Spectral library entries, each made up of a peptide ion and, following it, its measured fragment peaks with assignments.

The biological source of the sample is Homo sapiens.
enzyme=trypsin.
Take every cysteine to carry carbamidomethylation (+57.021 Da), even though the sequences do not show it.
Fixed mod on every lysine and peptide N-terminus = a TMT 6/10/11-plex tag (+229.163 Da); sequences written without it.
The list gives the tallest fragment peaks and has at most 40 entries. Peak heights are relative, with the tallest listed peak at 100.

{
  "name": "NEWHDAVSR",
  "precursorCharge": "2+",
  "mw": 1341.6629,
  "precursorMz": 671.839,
  "mz": [110.072, 112.087, 131.737, 136.076, 136.429, 158.092, 175.119, 175.519, 188.159, 199.576, 202.118, 230.171, 245.125, 253.093, 262.151, 295.653, 302.839, 329.240, 344.213, 372.861, 414.247, 432.255, 445.261, 456.215, 473.256, 547.287, 631.339, 659.335, 684.345, 697.479, 870.413, 911.424, 981.919, 982.469, 999.467, 1093.403, 1184.549, 1187.584, 1188.556, 1203.152],
  "y": [26, 10, 5, 6, 6, 8, 63, 6, 6, 6, 6, 36, 12, 13, 9, 6, 6, 6, 13, 6, 7, 100, 21, 36, 56, 10, 9, 40, 7, 6, 10, 48, 6, 10, 8, 8, 29, 10, 11, 7],
  "ann": ["immonium H", "immonium R-NH3", "", "", "", "y1-NH3", "y1", "", "", "", "", "intact tag", "y2-NH3", "internal HD", "y2", "", "", "", "b1", "", "y4-H2O", "y4", "a2", "b5++", "b2", "y5", "a3", "b3", "y6", "", "", "b5", "", "b6", "y8", "", "", "", "", ""]
}
Reliability: 99%

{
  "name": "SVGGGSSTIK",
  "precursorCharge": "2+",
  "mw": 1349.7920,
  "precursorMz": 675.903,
  "mz": [158.091, 176.160, 188.160, 213.124, 230.170, 282.040, 289.207, 299.190, 317.202, 376.275, 388.276, 416.270, 457.291, 473.291, 489.360, 530.308, 587.334, 587.428, 590.405, 715.489, 761.401, 764.471, 818.421, 821.488, 834.444, 844.433, 862.464, 935.534, 947.536, 975.535, 993.546, 1034.607, 1110.702, 1121.636, 1163.654, 1175.668, 1192.668, 1193.672, 1195.675, 1196.634],
  "y": [4, 16, 18, 42, 100, 3, 18, 4, 62, 54, 22, 18, 3, 6, 14, 5, 5, 5, 10, 4, 5, 4, 6, 4, 4, 6, 21, 38, 5, 16, 5, 15, 4, 14, 5, 5, 5, 94, 14, 4],
  "ann": ["", "", "", "", "intact tag", "", "a1", "", "b1", "y1", "a2", "b2", "", "b3", "y2", "b4", "b5", "", "y3", "", "b7", "y5", "", "y6", "", "b8-H2O", "", "y8", "a9", "b9", "", "y9", "", "", "", "", "", "", "", ""]
}
Reliability: 99%

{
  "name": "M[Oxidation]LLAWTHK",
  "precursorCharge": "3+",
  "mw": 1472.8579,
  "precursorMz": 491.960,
  "mz": [110.071, 159.092, 230.170, 331.957, 352.727, 365.161, 376.275, 426.292, 488.288, 490.291, 513.334, 539.374, 551.012, 603.372, 610.412, 614.383, 674.407],
  "y": [68, 100, 37, 10, 9, 9, 86, 22, 9, 11, 62, 21, 10, 37, 66, 40, 35],
  "ann": ["immonium H", "immonium W", "intact tag", "", "", "", "y1", "b2-CH4SO", "", "b2", "y2", "b3-CH4SO", "", "b3", "b4-CH4SO", "y3", "b4"]
}
Reliability: 99%

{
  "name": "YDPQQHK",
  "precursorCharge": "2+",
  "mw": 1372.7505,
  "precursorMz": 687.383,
  "mz": [101.095, 109.547, 110.071, 137.885, 164.908, 176.159, 188.160, 206.038, 226.071, 230.170, 365.240, 367.330, 376.275, 393.233, 431.233, 459.945, 507.258, 508.261, 513.332, 624.359, 641.387, 709.379, 733.370, 861.434, 866.504, 1129.401, 1215.642, 1218.634],
  "y": [3, 3, 5, 3, 3, 3, 4, 3, 5, 53, 6, 3, 30, 14, 3, 3, 4, 100, 25, 4, 4, 5, 4, 5, 54, 3, 6, 6],
  "ann": ["", "", "immonium H", "", "", "", "", "", "", "intact tag", "a1", "", "y1", "b1", "", "", "", "b2", "y2", "y3-NH3", "y3", "", "b4", "b5", "y5", "", "", ""]
}
Reliability: 98%